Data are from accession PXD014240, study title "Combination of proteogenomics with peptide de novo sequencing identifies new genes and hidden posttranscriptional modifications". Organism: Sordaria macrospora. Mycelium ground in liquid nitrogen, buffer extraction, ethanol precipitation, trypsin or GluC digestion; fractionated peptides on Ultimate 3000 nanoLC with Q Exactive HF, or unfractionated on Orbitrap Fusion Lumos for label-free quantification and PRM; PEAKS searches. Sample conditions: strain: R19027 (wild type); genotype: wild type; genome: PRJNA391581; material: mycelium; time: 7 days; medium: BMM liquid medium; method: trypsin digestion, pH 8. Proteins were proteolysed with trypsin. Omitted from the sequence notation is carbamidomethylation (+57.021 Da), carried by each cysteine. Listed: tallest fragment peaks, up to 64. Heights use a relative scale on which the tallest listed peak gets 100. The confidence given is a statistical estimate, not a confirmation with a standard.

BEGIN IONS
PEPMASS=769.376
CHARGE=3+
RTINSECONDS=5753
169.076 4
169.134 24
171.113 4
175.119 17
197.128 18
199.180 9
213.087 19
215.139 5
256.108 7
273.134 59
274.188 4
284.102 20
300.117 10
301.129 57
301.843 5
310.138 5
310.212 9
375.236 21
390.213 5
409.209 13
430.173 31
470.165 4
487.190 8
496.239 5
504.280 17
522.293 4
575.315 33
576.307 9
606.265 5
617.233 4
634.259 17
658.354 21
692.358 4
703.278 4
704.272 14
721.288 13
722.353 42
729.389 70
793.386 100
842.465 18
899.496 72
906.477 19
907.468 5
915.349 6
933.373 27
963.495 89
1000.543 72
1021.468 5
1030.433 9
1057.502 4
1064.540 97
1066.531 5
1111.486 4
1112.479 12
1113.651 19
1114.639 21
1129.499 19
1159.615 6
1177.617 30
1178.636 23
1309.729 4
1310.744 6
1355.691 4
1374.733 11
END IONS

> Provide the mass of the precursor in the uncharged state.
Mass (neutral) 2305.106 Da, computed as (m/z − 1.00728) × 3.

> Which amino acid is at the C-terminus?
Arginine, i.e. R.

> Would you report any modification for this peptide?
Yes. To report: oxidation on M16.

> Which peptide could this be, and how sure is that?
  NWEGFSPDPVLTGIAM(+15.99)AETVR	99%

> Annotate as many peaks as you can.
793.386 (y7); 1064.540 (y10); 963.495 (y9); 899.496 (y9-64); 1000.543 (y10-64); 729.389 (y7-64); 273.134 (a2); 301.129 (b2); 722.353 (y6); 575.315 (y5); 430.173 (b3); 1177.617 (y11); 933.373 (b8); 169.134 (internal PV-28); 375.236 (y3); 658.354 (y6-64); 284.102 (b2-17); 1129.499 (b10); 213.087 (internal PD); 906.477 (y8); 197.128 (internal PV); 504.280 (y4); 634.259 (b5); 175.119 (y1); 704.272 (b6-17); 409.209 (internal PDPV); 721.288 (b6); 1112.479 (b10-17); 300.117 (internal SPD); 1030.433 (b9); 310.212 (internal PVL); 487.190 (b4); 915.349 (b8-18); 1159.615 (y11-18); 215.139 (internal LT); 606.265 (a5); 310.138 (internal PDP); 617.233 (b5-17); 274.188 (y2); 703.278 (b6-18); 470.165 (b4-17); 1111.486 (b10-18); 171.113 (internal GI); 522.293 (internal PDPVL)

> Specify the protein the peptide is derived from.
Beta-glucosidase cel3A (SMACR_04515, A0A8S8ZR20), residues 171 to 191.

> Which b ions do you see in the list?
b2, b3, b4, b5, b6, b8, b9 and b10.

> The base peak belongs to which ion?
The ion observed at m/z 793.386 is y7. It represents the last 7 residues (AMAETVR), charge 1+.

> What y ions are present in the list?
y1, y2, y3, y4, y5, y6, y7, y8, y9, y10 and y11.